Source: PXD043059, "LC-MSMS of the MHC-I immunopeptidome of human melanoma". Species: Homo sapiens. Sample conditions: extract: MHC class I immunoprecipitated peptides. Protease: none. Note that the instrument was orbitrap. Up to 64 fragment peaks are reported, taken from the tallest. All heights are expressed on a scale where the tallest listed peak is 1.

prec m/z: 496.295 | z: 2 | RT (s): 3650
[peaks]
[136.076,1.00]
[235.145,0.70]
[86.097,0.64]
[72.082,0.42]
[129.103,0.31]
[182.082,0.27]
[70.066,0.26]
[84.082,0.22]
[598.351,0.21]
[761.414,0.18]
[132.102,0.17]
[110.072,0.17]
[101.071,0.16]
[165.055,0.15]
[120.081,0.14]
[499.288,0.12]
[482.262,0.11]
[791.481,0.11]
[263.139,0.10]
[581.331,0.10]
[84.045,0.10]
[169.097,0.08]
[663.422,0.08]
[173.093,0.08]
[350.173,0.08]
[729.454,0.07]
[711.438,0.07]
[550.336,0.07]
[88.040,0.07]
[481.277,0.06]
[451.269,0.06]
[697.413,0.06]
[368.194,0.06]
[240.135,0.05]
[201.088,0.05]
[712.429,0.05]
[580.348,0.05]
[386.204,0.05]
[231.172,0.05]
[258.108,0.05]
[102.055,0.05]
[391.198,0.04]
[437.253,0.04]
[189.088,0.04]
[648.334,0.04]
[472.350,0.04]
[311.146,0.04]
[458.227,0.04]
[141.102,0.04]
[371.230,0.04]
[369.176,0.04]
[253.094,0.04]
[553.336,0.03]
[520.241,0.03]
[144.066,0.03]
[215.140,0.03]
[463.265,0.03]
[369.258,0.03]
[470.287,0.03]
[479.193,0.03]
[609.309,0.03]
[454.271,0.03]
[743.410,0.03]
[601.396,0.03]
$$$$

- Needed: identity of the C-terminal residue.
  Leucine or isoleucine, L/I.

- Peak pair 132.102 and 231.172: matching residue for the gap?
  Peak-to-peak difference 99.070; matches valine (V), residue mass 99.068.

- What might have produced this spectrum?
  YVQEKIVL
Reliability: almost certain
Runners-up: -

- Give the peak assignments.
  136.08: Imm-Y, 235.15: a2, 86.10: Imm-L/I, 72.08: Imm-V, 84.08: Imm-K-NH3, 761.41: b6, 132.10: y1, 101.07: Imm-Q, 499.29: int(QEKI), 263.14: b2, 84.05: Imm-E-H2O, 729.45: y6, 711.44: y6-H2O, 368.19: int(QEK-H2O), 712.43: y6-NH3, 386.20: int(QEK), 231.17: y2, 258.11: int(QE), 102.06: Imm-E, 391.20: b3, 648.33: b5, 472.35: y4, 371.23: int(EKI), 520.24: b4, 743.41: b6-H2O, 601.40: y5
Probable second peptide in the scan: AEQLIRVY, charge 2, m/z 496.28; its peaks: 182.08: y1, 201.09: b2, 437.25: y3, 550.34: y4, 663.42: y5, 791.48: y6